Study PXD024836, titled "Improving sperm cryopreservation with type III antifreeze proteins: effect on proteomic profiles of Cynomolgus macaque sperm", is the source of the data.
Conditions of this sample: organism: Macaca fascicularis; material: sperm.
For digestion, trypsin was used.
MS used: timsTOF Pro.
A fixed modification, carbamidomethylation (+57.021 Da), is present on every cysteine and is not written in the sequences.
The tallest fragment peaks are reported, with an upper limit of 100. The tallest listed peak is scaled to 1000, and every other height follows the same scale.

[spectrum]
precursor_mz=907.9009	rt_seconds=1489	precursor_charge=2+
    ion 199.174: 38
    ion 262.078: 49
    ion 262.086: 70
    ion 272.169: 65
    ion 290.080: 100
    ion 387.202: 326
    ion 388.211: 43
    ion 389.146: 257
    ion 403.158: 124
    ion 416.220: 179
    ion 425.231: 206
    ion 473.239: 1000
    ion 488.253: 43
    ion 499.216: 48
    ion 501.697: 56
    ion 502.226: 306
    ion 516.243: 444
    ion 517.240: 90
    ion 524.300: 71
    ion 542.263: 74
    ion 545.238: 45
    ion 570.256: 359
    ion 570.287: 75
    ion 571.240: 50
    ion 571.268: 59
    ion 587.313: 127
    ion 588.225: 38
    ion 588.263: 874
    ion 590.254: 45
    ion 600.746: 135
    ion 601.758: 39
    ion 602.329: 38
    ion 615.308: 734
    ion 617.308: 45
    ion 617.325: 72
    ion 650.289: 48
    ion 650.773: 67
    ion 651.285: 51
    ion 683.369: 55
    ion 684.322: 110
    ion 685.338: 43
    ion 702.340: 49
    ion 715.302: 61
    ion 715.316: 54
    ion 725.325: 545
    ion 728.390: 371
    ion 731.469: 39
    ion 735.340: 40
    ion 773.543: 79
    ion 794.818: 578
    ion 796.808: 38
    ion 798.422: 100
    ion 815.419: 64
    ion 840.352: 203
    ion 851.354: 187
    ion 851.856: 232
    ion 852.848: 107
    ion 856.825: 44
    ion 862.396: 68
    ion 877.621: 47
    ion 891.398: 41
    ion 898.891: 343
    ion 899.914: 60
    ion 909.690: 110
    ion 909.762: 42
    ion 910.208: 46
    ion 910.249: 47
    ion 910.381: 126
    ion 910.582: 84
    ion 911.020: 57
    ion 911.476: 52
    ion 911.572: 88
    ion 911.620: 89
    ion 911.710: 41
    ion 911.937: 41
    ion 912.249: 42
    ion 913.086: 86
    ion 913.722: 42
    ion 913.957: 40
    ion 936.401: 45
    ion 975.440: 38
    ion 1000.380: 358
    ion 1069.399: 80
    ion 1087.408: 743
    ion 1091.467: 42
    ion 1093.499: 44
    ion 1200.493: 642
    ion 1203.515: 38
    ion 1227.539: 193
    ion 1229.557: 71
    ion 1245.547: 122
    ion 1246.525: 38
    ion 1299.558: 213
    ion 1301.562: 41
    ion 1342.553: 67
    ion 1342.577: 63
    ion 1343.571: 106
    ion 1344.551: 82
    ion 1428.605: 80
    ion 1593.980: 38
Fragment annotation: 272.17 is y(2); 416.22 is y(4); 473.24 is y(5); 588.26 is y(6); 725.33 is y(7); 840.35 is y(8); 1000.38 is y(9); 1087.41 is y(10); 1200.49 is y(11); 600.75 is y(11)++; 1299.56 is y(12); 650.29 is y(12)++; 1428.61 is y(13); 794.82 is y(14)++; 851.35 is y(15)++; 387.20 is b(3); 516.24 is b(4); 615.31 is b(5); 728.39 is b(6); 815.42 is b(7); 975.44 is b(8); 1227.54 is b(10); 1342.58 is b(11); 570.26 is y(6)-H2O; 571.24 is y(6)-NH3; 1069.40 is y(10)-H2O; 587.31 is a(5); 898.89 is parent-H2O++; 389.15 is CEV internal; 403.16 is LCE internal; 502.23 is LCEV internal; 851.86 is y(15)++ iso1
Putative peptide: ILCEVLSCDHN[+0.9840]GGSPR
Assignment confidence: secure, 99%
Other candidates: -
Formula: C73H119N23O27S2
Monoisotopic mass: 1813.8087 Da
Precursor error: -11.8 ppm
Share of listed intensity explained: 70%